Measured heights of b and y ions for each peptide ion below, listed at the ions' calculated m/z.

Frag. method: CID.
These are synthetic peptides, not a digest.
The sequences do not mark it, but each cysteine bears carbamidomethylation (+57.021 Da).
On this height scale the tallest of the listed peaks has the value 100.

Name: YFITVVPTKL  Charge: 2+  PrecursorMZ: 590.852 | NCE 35
"260.197","5" y2
"279.186","1" y5++
"311.139","56" b2
"328.721","2" y6++
"361.245","2" y3
"379.245","4" y7++
"424.223","18" b3
"435.787","4" y8++
"458.297","100" y4
"509.321","1" y9++
"525.271","23" b4
"525.305","23" b9++
"557.366","69" y5
"624.339","24" b5
"656.434","27" y6
"723.408","38" b6
"757.482","71" y7
"820.460","1" b7
"870.566","84" y8
"921.508","4" b8
"1017.634","2" y9
"1049.603","5" b9

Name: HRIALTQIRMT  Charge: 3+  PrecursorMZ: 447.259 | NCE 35
"147.587","1" b2++
"204.107","3" y3++
"204.129","3" b3++
"239.648","25" b4++
"251.106","4" y2
"260.649","3" y4++
"294.167","7" b2
"296.190","53" b5++
"324.679","26" y5++
"346.714","86" b6++
"375.202","31" y6++
"407.207","58" y3
"407.251","58" b3
"410.743","73" b7++
"467.263","12" y8++
"467.285","12" b8++
"478.288","23" b4
"520.291","100" y4
"523.805","4" y9++
"545.336","28" b9++
"591.373","64" b5
"601.856","16" y10++
"610.856","45" b10++
"648.350","72" y5
"692.420","14" b6
"749.397","30" y6
"820.479","11" b7
"862.482","4" y7
"933.519","1" y8
"933.563","1" b8
"1046.603","1" y9

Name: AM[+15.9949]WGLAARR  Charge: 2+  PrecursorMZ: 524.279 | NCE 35
"175.119","59" y1
"219.080","18" b2
"237.151","1" y4++
"293.693","2" y5++
"322.204","12" y6++
"331.220","8" y2
"402.257","17" y3
"405.159","16" b3
"415.243","100" y7++
"437.224","4" b8++
"462.181","17" b4
"473.294","29" y4
"488.761","22" y8++
"575.265","11" b5
"586.378","9" y5
"643.400","26" y6
"646.302","13" b6
"717.339","7" b7
"829.479","20" y7
"873.440","57" b8
"976.515","1" y8

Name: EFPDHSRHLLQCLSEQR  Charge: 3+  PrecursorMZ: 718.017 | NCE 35
"216.614","1" y3++
"260.130","1" y4++
"277.118","2" b2
"303.178","21" y2
"313.632","1" b5++
"357.148","1" b6++
"374.171","1" b3
"432.220","3" y3
"489.198","2" b4
"503.728","2" b8++
"517.258","3" y8++
"519.252","14" y4
"560.270","5" b9++
"573.800","2" y9++
"616.812","7" b10++
"626.257","100" b5
"632.336","9" y5
"642.330","5" y10++
"680.841","9" b11++
"713.289","1" b6
"720.380","1" y11++
"760.857","2" b12++
"763.896","23" y12++
"792.367","14" y6
"817.399","3" b13++
"832.426","28" y13++
"860.915","2" b14++
"869.390","2" b7
"889.939","8" y14++
"920.425","18" y7
"925.436","14" b15++
"938.466","47" y15++
"989.465","5" b16++
"1006.449","1" b8
"1033.510","15" y8
"1119.533","1" b9
"1146.594","3" y9
"1232.617","1" b10
"1283.652","1" y10
"1360.676","1" b11

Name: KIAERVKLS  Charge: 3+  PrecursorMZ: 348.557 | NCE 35
"106.050","2" y1
"157.115","1" b3++
"174.118","1" y3++
"219.134","3" y2
"221.637","1" b4++
"223.652","1" y4++
"242.186","1" b2
"301.703","6" y5++
"347.229","1" y3
"366.224","1" y6++
"401.743","50" y7++
"413.269","1" b7++
"442.266","1" b4
"446.297","1" y4
"458.285","100" y8++
"598.367","1" b5
"602.398","1" y5
"697.436","5" b6
"731.441","1" y6
"802.478","1" y7
"825.531","1" b7
"915.562","1" y8

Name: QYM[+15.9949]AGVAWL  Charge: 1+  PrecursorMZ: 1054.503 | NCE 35
"318.181","1" y2
"439.165","3" b3
"488.287","1" y4
"510.202","5" b4
"545.308","2" y5
"567.223","2" b5
"616.345","8" y6
"666.292","25" b6
"737.329","46" b7
"763.381","9" y7
"923.408","100" b8
"926.444","1" y8

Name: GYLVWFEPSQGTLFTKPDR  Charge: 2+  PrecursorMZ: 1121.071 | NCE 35
"334.176","2" b3
"387.199","8" y3
"433.245","5" b4
"515.294","6" y4
"616.341","6" y5
"619.324","7" b5
"625.330","1" y11++
"673.857","6" y12++
"738.378","3" y13++
"763.410","10" y6
"766.392","7" b6
"811.912","8" y14++
"876.494","6" y7
"895.435","11" b7
"904.952","30" y15++
"927.975","1" b16++
"976.501","1" b17++
"977.541","5" y8
"992.488","4" b8
"1011.028","10" y17++
"1034.563","13" y9
"1092.560","2" y18++
"1162.621","4" y10
"1207.578","3" b10
"1249.654","5" y11
"1264.600","1" b11
"1346.706","100" y12
"1365.647","1" b12
"1475.749","31" y13
"1478.731","2" b13
"1622.817","26" y14
"1625.800","3" b14
"1726.848","4" b15
"1808.897","13" y15
"1854.943","6" b16
"1907.965","1" y16
"1951.995","1" b17

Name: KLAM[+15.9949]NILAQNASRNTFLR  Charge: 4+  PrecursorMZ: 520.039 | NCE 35
"144.605","1" y2++
"157.115","1" b3++
"175.119","1" y1
"218.139","1" y3++
"230.633","1" b4++
"242.186","1" b2
"268.663","1" y4++
"287.655","5" b5++
"288.203","5" y2
"298.503","1" y7+++
"313.223","3" b3
"322.182","16" y8+++
"325.685","1" y5++
"344.197","32" b6++
"360.197","1" y9+++
"400.739","27" b7++
"402.883","4" y10+++
"403.735","3" y6++
"426.562","7" y11+++
"435.271","7" y3
"436.257","13" b8++
"447.251","10" y7++
"460.259","4" b4
"464.257","7" y12+++
"476.598","4" b13+++
"482.770","9" y8++
"500.286","12" b9++
"501.951","9" y13+++
"514.612","3" b14+++
"536.319","2" y4
"539.791","13" y9++
"539.966","13" y14+++
"548.295","17" b15+++
"557.308","11" b10++
"574.302","16" b5
"588.977","2" y15+++
"592.826","6" b11++
"597.317","2" b16+++
"603.821","16" y10++
"636.342","1" b12++
"639.339","45" y11++
"650.351","13" y17+++
"650.362","13" y5
"687.386","100" b6
"695.881","100" y12++
"714.393","4" b13++
"752.423","1" y13++
"771.414","3" b14++
"800.470","6" b7
"806.463","1" y6
"821.938","2" b15++
"871.507","2" b8
"882.962","1" y15++
"895.473","1" b16++
"952.015","1" b17++
"975.023","1" y17++
"999.566","1" b9
"1206.634","1" y10

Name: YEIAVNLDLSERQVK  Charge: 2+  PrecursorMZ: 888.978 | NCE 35
"293.113","17" b2
"374.240","2" y3
"406.197","15" b3
"430.253","1" y7++
"477.234","14" b4
"487.767","2" y8++
"530.341","23" y4
"544.309","2" y9++
"576.303","10" b5
"601.330","13" y10++
"650.865","19" y11++
"659.383","11" y5
"686.383","33" y12++
"690.346","7" b6
"702.362","6" b12++
"742.925","68" y13++
"746.416","28" y6
"766.391","13" b13++
"803.430","13" b7
"807.446","11" y14++
"859.500","100" y7
"918.457","18" b8
"974.527","45" y8
"1031.541","5" b9
"1087.611","22" y9
"1118.573","2" b10
"1201.654","79" y10
"1247.615","5" b11
"1300.722","25" y11
"1371.759","14" y12
"1403.717","10" b12
"1484.843","5" y13
"1531.775","9" b13
"1613.886","1" y14
"1630.844","14" b14

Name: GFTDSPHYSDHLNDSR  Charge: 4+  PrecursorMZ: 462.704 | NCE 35
"131.579","1" y2++
"175.119","1" y1
"189.093","1" y3++
"205.097","37" b2
"262.151","100" y2
"286.135","1" y7+++
"302.656","23" y5++
"306.145","6" b3
"369.500","3" y9+++
"371.186","11" y6++
"371.661","11" b7++
"377.178","11" y3
"415.187","28" y10+++
"415.504","28" b11+++
"421.172","2" b4
"428.699","16" y7++
"447.537","52" y11+++
"453.193","1" b8++
"453.198","1" b12+++
"472.215","11" y8++
"491.213","47" b13+++
"491.221","47" y4
"496.709","1" b9++
"529.555","3" b14+++
"553.747","65" y9++
"554.223","65" b10++
"604.305","18" y5
"605.257","11" b6
"622.276","6" y10++
"622.752","6" b11++
"670.803","6" y11++
"679.294","1" b12++
"714.319","3" y12++
"741.364","1" y6
"742.315","1" b7
"771.832","5" y13++
"822.356","1" y14++
"837.345","1" b15++
"856.391","1" y7
"895.890","1" y15++
"905.379","1" b8
"943.423","1" y8
"992.411","1" b9
"1106.486","1" y9
"1107.438","1" b10
"1243.545","1" y10

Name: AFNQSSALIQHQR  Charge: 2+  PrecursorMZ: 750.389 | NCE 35
"219.113","1" b2
"303.178","11" y2
"333.156","2" b3
"433.254","1" y7++
"440.236","39" y3
"461.214","4" b4
"476.770","1" y8++
"520.286","3" y9++
"548.246","8" b5
"568.295","100" y4
"584.315","8" y10++
"599.304","1" b11++
"635.278","5" b6
"641.337","52" y11++
"663.333","1" b12++
"681.379","56" y5
"706.315","10" b7
"714.871","15" y12++
"794.463","32" y6
"819.400","13" b8
"865.500","31" y7
"932.484","16" b9
"952.532","47" y8
"1039.564","48" y9
"1060.542","7" b10
"1167.623","10" y10
"1197.601","19" b11
"1281.666","4" y11
"1325.660","14" b12